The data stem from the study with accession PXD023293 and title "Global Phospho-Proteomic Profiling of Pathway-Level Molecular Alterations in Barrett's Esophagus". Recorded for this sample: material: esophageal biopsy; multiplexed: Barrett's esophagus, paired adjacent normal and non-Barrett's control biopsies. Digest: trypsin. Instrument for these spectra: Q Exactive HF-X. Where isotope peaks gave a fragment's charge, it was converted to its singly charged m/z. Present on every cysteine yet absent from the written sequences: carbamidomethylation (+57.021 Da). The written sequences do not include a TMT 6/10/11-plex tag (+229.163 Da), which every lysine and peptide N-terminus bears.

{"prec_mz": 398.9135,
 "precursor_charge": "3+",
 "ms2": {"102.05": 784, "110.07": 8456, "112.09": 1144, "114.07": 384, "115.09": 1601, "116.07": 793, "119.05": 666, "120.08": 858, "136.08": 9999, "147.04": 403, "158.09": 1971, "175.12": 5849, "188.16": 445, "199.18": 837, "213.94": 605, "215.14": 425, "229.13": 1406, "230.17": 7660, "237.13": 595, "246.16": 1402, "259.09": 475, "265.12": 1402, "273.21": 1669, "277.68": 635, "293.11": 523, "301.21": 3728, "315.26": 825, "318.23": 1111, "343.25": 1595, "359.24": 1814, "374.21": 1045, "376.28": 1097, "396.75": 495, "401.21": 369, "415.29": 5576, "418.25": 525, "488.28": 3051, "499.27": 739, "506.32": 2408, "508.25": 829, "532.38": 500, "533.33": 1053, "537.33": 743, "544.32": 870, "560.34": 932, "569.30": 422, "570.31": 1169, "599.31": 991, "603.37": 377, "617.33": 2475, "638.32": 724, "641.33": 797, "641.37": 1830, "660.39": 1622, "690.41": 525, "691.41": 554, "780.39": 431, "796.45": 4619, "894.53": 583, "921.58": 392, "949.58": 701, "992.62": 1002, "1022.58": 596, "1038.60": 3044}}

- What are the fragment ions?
  imm. R-NH3 at 112.09 | y1-NH3 at 158.09 | y1 at 175.12 | y2-NH3 at 229.13 | intact tag at 230.17 | y2 at 246.16 | a1 at 273.21 | b3++ at 277.68 | b1 at 301.21 | y4 at 374.21 | b3-NH3 at 537.33 | y6 at 544.32 | y7 at 641.37 | b5-NH3 at 691.41 | y9 at 894.53 | a8 at 921.58 | b8 at 949.58

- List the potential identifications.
  APRPGLAGAR
How sure: very strong, 98%